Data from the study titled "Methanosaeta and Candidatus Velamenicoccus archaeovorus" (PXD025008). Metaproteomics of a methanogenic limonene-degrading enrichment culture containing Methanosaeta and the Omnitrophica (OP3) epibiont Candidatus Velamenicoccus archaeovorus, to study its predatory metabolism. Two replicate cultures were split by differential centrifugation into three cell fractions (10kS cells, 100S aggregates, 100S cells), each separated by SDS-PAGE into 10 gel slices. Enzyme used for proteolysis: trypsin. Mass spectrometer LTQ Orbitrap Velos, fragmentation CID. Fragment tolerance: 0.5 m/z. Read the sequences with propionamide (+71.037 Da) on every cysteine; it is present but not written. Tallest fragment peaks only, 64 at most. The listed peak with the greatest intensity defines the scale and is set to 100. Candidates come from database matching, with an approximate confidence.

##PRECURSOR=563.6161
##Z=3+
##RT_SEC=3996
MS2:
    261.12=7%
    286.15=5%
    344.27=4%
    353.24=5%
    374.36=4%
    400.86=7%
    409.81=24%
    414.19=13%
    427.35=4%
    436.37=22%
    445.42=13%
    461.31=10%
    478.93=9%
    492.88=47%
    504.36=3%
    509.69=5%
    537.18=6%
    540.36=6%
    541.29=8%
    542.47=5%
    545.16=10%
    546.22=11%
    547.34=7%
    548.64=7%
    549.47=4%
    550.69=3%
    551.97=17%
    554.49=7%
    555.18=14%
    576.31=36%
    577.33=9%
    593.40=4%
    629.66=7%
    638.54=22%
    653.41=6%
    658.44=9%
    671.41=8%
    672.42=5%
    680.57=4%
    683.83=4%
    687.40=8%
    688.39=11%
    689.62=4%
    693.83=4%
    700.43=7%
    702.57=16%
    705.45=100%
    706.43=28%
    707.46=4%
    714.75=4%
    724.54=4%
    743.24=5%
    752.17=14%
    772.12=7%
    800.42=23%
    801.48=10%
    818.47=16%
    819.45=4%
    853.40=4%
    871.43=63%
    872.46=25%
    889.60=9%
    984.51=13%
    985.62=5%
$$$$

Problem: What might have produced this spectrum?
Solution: ADVQGSLEAIEDSLNK, 0.99

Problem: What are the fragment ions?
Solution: y2 261.12, b3 286.15, y6++ 353.24, y3 374.36, y7++ 409.81, b4 414.19, b9++ or y8-H2O++ 436.37, y8++ 445.42, y4 461.31, b10++ 492.88, y9++ 509.69, b6-H2O 540.36, b6-NH3 541.29, y5 576.31, y5 iso1 577.33, y12++ 638.54, b7-H2O 653.41, b13++ 658.44, b7 671.41, b7 iso1 672.42, y6-H2O 687.40, y6-NH3 688.39, y13++ 702.57, y6 705.45, y6 iso1 706.43, y14++ 752.17, y7 818.47, y7 iso1 819.45, b9-H2O 853.40, b9 871.43, b9 iso1 872.46, y8 889.60, b10 984.51, b10 iso1 985.62

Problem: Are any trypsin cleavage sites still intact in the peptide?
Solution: None.

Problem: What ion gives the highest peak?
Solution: m/z 705.45 represents y6, namely the last 6 residues (EDSLNK), charge 1+.

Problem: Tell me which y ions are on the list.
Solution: y2, y3, y4, y5, y6, y7, y8, y9, y12, y13 and y14.

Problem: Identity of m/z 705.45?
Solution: The peak at m/z 705.45 belongs to y6, i.e. the last 6 residues (EDSLNK), charge 1+.